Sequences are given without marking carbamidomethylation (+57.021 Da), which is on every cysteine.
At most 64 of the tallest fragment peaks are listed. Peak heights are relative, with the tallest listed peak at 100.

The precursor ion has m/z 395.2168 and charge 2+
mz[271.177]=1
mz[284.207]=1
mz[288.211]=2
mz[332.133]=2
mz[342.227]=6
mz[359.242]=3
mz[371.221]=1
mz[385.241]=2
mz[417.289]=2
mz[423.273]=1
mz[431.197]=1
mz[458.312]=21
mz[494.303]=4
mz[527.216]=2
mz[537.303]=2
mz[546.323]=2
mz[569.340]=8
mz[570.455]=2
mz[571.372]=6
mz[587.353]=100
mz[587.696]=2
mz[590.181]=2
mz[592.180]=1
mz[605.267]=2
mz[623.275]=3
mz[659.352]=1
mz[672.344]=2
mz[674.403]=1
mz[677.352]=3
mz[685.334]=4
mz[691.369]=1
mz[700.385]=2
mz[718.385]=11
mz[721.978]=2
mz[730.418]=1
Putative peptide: AMEVALR [98%]
Molecular formula: C33H60N10O10S | Calculated monoisotopic mass: 788.4215 Da | Cleavages seen: 4 of 6 | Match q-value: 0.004 | Measured neutral mass: 788.419 Da | Residues whose order the peaks leave open: A5-R7
Peaks accounted for:
mz[271.177]=1 [y2-NH3]
mz[284.207]=1 [?]
mz[288.211]=2 [?]
mz[332.133]=2 [b3]
mz[342.227]=6 [?]
mz[359.242]=3 [y3]
mz[371.221]=1 [?]
mz[385.241]=2 [?]
mz[417.289]=2 [?]
mz[423.273]=1 [?]
mz[431.197]=1 [b4]
mz[458.312]=21 [y4]
mz[494.303]=4 [?]
mz[527.216]=2 [?]
mz[537.303]=2 [?]
mz[546.323]=2 [?]
mz[569.340]=8 [y5-H2O]
mz[570.455]=2 [?]
mz[571.372]=6 [?]
mz[587.353]=100 [y5]
mz[587.696]=2 [?]
mz[590.181]=2 [?]
mz[592.180]=1 [?]
mz[605.267]=2 [?]
mz[623.275]=3 [?]
mz[659.352]=1 [?]
mz[672.344]=2 [?]
mz[674.403]=1 [?]
mz[677.352]=3 [?]
mz[685.334]=4 [?]
mz[691.369]=1 [?]
mz[700.385]=2 [y6-H2O]
mz[718.385]=11 [y6]
mz[721.978]=2 [?]
mz[730.418]=1 [?]

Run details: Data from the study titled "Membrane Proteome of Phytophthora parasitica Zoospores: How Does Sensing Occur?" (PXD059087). The sample was obtained from Phytophthora nicotianae. Conditions of this sample: material: zoospore cell body membrane fraction; time: zoospore stage; medium: V8 liquid medium, then 2% water agar for 7 days, zoospores released in water; extract: membrane-enriched (Mem-PER), SDS-PAGE gel band in-gel tryptic digest. The proteins were cleaved with trypsin. Recorded on timsTOF Pro.